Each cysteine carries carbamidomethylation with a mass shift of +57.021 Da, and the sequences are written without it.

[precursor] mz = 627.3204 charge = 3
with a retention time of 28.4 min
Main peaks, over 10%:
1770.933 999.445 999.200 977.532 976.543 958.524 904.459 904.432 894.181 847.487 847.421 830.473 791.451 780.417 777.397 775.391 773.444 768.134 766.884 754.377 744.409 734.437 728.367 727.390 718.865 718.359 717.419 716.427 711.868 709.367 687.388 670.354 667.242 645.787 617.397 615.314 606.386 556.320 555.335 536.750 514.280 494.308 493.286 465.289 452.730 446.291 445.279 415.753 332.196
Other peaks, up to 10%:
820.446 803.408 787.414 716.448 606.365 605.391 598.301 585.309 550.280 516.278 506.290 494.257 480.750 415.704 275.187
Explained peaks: none
Matches: unidentified
Neutral mass: 1878.939 Da

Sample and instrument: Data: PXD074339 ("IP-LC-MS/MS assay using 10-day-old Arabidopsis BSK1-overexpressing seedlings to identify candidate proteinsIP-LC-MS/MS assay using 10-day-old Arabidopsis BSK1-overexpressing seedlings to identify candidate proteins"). The sample derives from Arabidopsis thaliana. The study seeks proteins that interact with the kinase BSK1 in Arabidopsis. Recorded for this sample: material: seedlings; time: 10 days; extract: anti-GFP immunoprecipitation. Enzyme: trypsin. The instrument was timsTOF Pro, and the fragmentation method was CID.